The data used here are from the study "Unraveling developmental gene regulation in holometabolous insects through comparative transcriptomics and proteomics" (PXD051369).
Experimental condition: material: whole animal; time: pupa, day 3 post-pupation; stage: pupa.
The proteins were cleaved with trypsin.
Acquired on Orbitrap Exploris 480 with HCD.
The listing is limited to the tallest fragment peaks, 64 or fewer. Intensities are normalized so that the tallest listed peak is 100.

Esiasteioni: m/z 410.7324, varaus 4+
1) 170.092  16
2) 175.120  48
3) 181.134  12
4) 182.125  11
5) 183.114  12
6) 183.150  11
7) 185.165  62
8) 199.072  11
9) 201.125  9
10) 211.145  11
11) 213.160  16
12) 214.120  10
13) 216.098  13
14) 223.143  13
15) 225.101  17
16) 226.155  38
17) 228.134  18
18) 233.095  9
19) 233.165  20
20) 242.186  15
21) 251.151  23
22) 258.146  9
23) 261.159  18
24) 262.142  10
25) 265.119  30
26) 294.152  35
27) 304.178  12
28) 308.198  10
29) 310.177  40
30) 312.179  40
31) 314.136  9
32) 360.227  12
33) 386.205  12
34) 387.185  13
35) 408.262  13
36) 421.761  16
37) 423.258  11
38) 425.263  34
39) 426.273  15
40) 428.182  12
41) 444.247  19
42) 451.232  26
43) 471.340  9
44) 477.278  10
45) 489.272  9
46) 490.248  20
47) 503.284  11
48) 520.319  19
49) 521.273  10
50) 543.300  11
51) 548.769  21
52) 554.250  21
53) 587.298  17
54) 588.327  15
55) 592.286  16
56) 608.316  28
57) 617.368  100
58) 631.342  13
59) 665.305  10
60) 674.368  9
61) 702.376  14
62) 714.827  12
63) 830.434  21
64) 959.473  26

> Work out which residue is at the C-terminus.
Lysine, K.

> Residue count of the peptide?
The peptide is 14 residues long.

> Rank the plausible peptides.
KLPSENEPKPPLYK
Confidence: 99%

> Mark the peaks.
242.186	b2
308.198	int(PPL)
310.177	y2
314.136	int(PSE)
408.262	b4-H2O
421.761	y7++
423.258	y3
426.273	b4
428.182	int(PSEN)
444.247	b12+++
477.278	y8-H2O++
503.284	y4-NH3
520.319	y4
543.300	y9++
617.368	y5
Probable co-eluting peptide: VLNMSHEQNYLHR (4+), giving y1 175.120, b2 213.160, y2 312.179, y3 425.263, y4 588.327, y6 830.434, y7 959.473